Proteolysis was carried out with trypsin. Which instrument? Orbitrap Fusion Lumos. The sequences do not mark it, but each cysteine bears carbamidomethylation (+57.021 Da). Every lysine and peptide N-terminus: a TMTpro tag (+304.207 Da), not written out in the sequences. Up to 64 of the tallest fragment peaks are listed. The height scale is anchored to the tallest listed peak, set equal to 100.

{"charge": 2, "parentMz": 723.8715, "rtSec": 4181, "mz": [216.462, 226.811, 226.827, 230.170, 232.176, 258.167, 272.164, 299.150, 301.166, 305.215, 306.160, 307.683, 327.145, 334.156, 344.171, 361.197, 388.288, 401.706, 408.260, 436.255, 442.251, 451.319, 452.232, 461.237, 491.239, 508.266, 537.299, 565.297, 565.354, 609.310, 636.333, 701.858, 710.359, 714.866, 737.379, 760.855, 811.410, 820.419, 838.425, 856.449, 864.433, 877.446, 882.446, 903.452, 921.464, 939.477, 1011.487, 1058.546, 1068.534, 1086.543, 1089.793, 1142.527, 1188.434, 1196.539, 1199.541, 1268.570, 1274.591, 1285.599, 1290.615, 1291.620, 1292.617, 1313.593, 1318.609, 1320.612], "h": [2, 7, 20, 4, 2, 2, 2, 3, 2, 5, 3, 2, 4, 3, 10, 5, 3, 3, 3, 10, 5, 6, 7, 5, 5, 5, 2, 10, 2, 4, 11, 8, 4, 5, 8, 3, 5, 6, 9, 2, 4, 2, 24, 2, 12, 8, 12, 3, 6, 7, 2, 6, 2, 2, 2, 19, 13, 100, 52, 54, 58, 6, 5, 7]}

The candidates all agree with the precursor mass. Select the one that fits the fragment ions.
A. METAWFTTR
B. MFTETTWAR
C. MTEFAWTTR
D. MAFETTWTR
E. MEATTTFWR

The answer is E. Series b and y, matched ions: 6 for A, 3 for B, 3 for C, 2 for D and 14 for E.

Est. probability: 0.99
Annotated peaks:
  361.197 y2
  508.266 y3
  609.310 y4
  710.359 y5
  811.410 y6
  882.446 y7
  1011.487 y8
  436.255 b1
  565.297 b2
  636.333 b3
  737.379 b4
  838.425 b5
  939.477 b6
  1086.543 b7
  344.171 y2-NH3
  491.239 y3-NH3
  864.433 y7-H2O
  820.419 b5-H2O
  921.464 b6-H2O
  1068.534 b7-H2O
  408.260 a1
  537.299 a2
  1058.546 a7
  714.866 parent-H2O^2
  305.215 tag ion